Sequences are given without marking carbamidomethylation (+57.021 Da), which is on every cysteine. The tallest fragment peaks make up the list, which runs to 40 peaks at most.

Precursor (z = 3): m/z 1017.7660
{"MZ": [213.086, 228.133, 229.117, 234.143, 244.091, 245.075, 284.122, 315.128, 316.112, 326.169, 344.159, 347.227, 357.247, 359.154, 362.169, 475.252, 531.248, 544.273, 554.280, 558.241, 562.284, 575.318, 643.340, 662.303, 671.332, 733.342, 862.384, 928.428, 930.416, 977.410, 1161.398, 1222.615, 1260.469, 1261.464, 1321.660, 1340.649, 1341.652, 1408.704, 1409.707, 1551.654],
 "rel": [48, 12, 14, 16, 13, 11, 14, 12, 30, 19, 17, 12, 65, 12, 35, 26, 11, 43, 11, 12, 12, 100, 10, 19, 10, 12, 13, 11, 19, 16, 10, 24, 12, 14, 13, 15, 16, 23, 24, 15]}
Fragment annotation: b3 = 316.112, y6 = 662.303, y9 = 977.410, b11 isotope = 1261.464, y8 = 862.384, b11 = 1260.469, y3-H2O = 315.128, y7 = 733.342, b5 = 558.241, b10 = 1161.398
Potential peptides: {"AEDIEEEDDDVPDLVENFDEASKNEAN": "probable, 90%"}
Chemical formula: C125H187N31O58 | Theoretical neutral mass: 3050.2636 Da | Mass error: +4.1 ppm | Bond coverage: 8 of 26 | Protein match: Transcription factor BTF3 (btf3l4, A0A671V1W6) | Residues the ladder does not order: A1-D3, I4-E5, E6-D10, P12-F18, S22-N27

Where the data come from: Source species: Sparus aurata. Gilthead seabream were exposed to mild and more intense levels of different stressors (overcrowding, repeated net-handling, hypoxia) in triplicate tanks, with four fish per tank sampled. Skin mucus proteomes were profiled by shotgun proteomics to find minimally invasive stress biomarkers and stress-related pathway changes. Sample details: material: skin mucus; treatment: hypoxia. The proteins underwent trypsin digestion. Recorded on Q Exactive.